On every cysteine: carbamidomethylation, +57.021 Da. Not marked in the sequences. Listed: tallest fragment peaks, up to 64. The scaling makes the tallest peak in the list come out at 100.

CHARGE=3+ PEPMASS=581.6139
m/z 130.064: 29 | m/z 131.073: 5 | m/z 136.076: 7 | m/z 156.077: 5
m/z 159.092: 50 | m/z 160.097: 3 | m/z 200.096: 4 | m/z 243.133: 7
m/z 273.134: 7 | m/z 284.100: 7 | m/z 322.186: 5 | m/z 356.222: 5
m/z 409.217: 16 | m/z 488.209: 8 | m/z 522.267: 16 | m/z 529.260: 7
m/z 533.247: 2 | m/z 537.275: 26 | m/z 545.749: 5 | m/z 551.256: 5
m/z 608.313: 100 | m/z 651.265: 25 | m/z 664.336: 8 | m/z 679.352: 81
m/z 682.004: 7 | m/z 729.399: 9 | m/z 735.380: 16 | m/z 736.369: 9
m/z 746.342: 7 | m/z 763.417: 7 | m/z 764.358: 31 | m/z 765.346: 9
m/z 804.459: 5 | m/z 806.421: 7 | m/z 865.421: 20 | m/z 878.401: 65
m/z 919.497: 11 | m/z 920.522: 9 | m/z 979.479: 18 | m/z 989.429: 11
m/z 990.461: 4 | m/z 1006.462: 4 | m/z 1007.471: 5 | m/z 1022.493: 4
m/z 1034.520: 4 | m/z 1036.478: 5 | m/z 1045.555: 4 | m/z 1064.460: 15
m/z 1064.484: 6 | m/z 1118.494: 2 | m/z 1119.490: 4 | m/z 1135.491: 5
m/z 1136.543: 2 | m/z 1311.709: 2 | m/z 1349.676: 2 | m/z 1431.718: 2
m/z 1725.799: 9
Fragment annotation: immonium Y at 136.076 | immonium W at 159.092 | immonium W iso1 at 160.097 | y2 at 322.186 | y3 at 409.217 | b4 at 488.209 | y4 at 537.275 | y5 at 608.313 | b5 at 651.265 | y6 at 679.352 | b6-H2O at 746.342 | b6 at 764.358 | y7 at 865.421 | b7 at 878.401 | y8 at 979.479 | a8 at 1036.478 | b8 at 1064.484 | b9-NH3 at 1118.494
ID: ERSDYLNWAAQSFR
Posterior probability: 99%
Elemental formula: C77H111N23O24
Theoretical neutral mass: 1741.8172 Da
Matched intensity: 63%
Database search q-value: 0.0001
Neutral mass: 1741.820 Da
Order not fixed by the main ion series: E1-D4, F13-R14
Apparently also in the isolation window: EILAAINFDR/2 at m/z 581.32, with b2 at 243.133 | y4 at 551.256 | y5 at 664.336 | y6 at 735.380 | y8 at 919.497

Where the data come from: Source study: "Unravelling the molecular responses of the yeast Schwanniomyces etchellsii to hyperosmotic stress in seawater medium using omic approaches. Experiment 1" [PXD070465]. Conditions of this sample: organism: Schwanniomyces etchellsii; strain: CECT 11406; material: yeast cells. Cleavage enzyme: trypsin. Which instrument? TripleTOF 6600+.